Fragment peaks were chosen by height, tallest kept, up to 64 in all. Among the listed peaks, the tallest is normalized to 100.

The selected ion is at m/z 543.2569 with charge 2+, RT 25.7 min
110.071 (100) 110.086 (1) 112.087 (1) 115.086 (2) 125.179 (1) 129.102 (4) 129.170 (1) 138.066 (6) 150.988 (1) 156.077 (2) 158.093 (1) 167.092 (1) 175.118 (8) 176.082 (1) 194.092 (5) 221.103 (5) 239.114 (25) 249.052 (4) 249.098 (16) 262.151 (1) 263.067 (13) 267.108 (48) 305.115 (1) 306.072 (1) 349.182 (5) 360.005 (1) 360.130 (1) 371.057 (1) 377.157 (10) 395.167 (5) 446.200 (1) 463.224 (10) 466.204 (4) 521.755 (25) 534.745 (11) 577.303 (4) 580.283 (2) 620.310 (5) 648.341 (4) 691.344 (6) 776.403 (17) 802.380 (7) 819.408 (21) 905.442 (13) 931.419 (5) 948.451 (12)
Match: HEQARDSSR (confidence 99%)
Monoisotopic mass: 1084.5010 Da
Share of listed intensity explained: 69%
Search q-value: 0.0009
Source protein: Filaggrin (FLG, P20930)
Protein's organism: Homo sapiens
Order not shown by the fragments: R5-D6
Identified fragments:
110.071 (100)[imm(H)] 110.086 (1)[unknown] 112.087 (1)[imm(R-NH3)] 115.086 (2)[unknown] 125.179 (1)[unknown] 129.102 (4)[unknown] 129.170 (1)[unknown] 138.066 (6)[unknown] 150.988 (1)[unknown] 156.077 (2)[unknown] 158.093 (1)[y1-NH3+] 167.092 (1)[unknown] 175.118 (8)[y1+] 176.082 (1)[unknown] 194.092 (5)[unknown] 221.103 (5)[unknown] 239.114 (25)[a2+] 249.052 (4)[unknown] 249.098 (16)[b2-H2O+] 262.151 (1)[y2+] 263.067 (13)[unknown] 267.108 (48)[b2+] 305.115 (1)[unknown] 306.072 (1)[unknown] 349.182 (5)[y3+] 360.005 (1)[unknown] 360.130 (1)[unknown] 371.057 (1)[unknown] 377.157 (10)[b3-H2O+] 395.167 (5)[b3+] 446.200 (1)[y4-H2O+] 463.224 (10)[unknown] 466.204 (4)[b4+] 521.755 (25)[unknown] 534.745 (11)[parent-NH3++] 577.303 (4)[unknown] 580.283 (2)[unknown] 620.310 (5)[y5+] 648.341 (4)[unknown] 691.344 (6)[y6+] 776.403 (17)[unknown] 802.380 (7)[y7-NH3+] 819.408 (21)[y7+] 905.442 (13)[unknown] 931.419 (5)[y8-NH3+] 948.451 (12)[y8+]

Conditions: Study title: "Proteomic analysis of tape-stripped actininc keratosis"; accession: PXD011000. The sample is from Homo sapiens. Digestion of the proteins employed trypsin. Recorded with HCD fragmentation (instrument: Q Exactive).